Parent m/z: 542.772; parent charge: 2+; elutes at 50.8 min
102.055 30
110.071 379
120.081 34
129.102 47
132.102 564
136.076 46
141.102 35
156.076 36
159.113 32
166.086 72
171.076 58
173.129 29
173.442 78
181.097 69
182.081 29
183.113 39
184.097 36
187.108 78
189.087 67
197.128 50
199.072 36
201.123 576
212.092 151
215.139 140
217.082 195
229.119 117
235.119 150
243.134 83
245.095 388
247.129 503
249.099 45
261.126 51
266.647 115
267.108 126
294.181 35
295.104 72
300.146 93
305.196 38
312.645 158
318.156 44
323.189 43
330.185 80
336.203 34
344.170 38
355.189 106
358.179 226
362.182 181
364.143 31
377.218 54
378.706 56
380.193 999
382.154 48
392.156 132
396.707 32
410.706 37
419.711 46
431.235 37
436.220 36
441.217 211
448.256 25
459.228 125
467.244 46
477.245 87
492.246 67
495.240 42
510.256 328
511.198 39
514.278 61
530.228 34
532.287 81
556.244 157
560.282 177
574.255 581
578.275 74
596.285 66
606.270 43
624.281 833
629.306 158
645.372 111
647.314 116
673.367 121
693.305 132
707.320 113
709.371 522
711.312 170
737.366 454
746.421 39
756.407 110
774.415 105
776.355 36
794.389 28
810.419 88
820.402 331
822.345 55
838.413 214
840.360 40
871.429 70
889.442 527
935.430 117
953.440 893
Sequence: LEHPM(ox)LTDI
Confidence: 0.99
Elemental formula: C47H77N11O16S; Calculated monoisotopic mass: 1083.5270 Da; Share of listed intensity explained: 67%; Cleavages seen: 7 of 8; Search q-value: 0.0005; Protein match: Muskelin (MKLN1, Q9UL63); Location: 204-212
Matched peaks: 102.06 = E immonium, 110.07 = H immonium, 132.10 = y1, 189.09 = internal TD-CO, 199.07 = internal TD-H2O, 215.14 = a2, 217.08 = internal TD, 229.12 = y2-H2O, 235.12 = internal HP, 243.13 = b2, 245.10 = internal PM(ox), 247.13 = y2, 249.10 = internal EH-H2O, 261.13 = internal M(ox)L, 267.11 = internal EH, 312.65 = b5^2+, 358.18 = internal PM(ox)L, 362.18 = b3-H2O, 380.19 = b3, 382.15 = internal HPM(ox), 410.71 = b7-H2O^2+, 419.71 = b7^2+, 459.23 = internal PM(ox)LT, 477.25 = b4, 495.24 = internal HPM(ox)L, 511.20 = internal EHPM(ox), 560.28 = b5-CH4SO, 574.26 = internal PM(ox)LTD, 596.29 = a5, 606.27 = b5-H2O, 624.28 = b5, 673.37 = b6-CH4SO, 709.37 = a6, 737.37 = b6, 774.42 = b7-CH4SO, 810.42 = a7, 820.40 = b7-H2O, 838.41 = b7, 889.44 = b8-CH4SO, 935.43 = b8-H2O, 953.44 = b8

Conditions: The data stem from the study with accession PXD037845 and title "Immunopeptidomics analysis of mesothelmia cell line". The sample originates from Homo sapiens. The analysis was done without digesting the sample with a protease. The instrument in this experiment was Orbitrap Fusion.